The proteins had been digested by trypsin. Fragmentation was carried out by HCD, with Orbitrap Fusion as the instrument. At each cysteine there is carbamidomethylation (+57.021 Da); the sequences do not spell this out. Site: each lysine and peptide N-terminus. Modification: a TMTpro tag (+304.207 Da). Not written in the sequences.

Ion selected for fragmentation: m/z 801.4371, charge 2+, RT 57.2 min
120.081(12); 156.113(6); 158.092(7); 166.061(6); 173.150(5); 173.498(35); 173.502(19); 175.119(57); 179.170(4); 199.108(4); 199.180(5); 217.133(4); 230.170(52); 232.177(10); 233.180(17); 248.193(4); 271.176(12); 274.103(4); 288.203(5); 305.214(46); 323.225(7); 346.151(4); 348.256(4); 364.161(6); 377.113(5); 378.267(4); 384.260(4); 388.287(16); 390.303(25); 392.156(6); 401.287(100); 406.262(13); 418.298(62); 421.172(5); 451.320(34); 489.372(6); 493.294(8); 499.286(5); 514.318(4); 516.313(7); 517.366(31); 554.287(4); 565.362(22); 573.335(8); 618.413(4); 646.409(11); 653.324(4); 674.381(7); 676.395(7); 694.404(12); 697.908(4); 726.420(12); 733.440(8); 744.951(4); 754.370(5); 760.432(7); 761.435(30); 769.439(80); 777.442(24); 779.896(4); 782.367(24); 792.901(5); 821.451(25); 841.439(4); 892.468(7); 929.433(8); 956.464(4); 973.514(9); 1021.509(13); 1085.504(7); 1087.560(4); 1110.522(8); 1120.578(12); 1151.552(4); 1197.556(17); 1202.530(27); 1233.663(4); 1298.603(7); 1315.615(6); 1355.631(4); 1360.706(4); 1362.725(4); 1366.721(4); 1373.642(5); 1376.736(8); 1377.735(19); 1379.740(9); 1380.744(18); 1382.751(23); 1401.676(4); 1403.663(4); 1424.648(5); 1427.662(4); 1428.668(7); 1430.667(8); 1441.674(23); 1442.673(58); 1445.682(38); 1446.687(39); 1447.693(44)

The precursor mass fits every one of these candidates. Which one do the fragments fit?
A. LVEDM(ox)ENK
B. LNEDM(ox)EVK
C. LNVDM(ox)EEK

A, namely LVEDM(ox)ENK. In terms of matched b and y ions, the counts are 11 for A, 3 for B and 3 for C.

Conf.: very high, 99%
Assigned peaks:
  451.320 y1
  565.362 y2
  694.404 y3
  841.439 y4
  956.464 y5
  1085.504 y6
  418.298 b1
  517.366 b2
  646.409 b3
  761.435 b4
  1151.552 b7
  676.395 y3-H2O
  777.442 y4-CH4SO
  892.468 y5-CH4SO
  1021.509 y6-CH4SO
  1120.578 y7-CH4SO
  973.514 b6-CH4SO
  1087.560 b7-CH4SO
  390.303 a1
  489.372 a2
  618.413 a3
  733.440 a4
  769.439 parent-CH4SO^2
  305.214 intact tag